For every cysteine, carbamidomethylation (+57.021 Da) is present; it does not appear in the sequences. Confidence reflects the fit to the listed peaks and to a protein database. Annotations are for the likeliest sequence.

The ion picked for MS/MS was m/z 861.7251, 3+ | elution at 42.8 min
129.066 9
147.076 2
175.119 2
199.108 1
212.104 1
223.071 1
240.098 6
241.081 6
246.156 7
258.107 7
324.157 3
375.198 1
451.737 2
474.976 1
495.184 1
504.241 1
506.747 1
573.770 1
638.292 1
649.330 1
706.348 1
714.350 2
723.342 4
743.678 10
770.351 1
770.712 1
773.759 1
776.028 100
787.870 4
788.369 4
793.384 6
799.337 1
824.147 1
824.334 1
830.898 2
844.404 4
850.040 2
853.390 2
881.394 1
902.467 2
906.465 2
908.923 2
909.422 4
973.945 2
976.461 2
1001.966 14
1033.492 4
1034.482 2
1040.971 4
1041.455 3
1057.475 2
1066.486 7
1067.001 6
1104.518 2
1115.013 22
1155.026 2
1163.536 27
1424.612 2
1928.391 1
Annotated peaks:
175.119 → y1
240.098 → b2-H2O
241.081 → b2-NH3
246.156 → y2
258.107 → b2
324.157 → internal-PPE
375.198 → y3
451.737 → y7^2
504.241 → y4
573.770 → y9^2
638.292 → y10^2
714.350 → y12-H2O^2
723.342 → y12^2
743.678 → y19^3
776.028 → y20^3
787.870 → y13^2
788.369 → y13^2 13C
844.404 → y14^2
902.467 → y7
908.923 → y15^2
909.422 → y15^2 13C
1001.966 → y17^2
1057.475 → y18-H2O^2
1066.486 → y18^2
1115.013 → y19^2
1155.026 → y20-NH3^2
1163.536 → y20^2
Best hit: EQPPEGEEIEVAEEDRLEEEAR
Confidence: confident, 99%
Modified residues: none | Molecular formula: C106H167N29O46 | Monoisotopic mass: 2582.1620 Da | Share of listed intensity explained: 78% | Backbone bonds with an ion: 15 of 21 | Organism: Homo sapiens | Stretches of unproven order: E1-Q2, G6-E7, V11-A12, E14-D15, R16-E18

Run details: Species sampled: Homo sapiens. These are HCD spectra.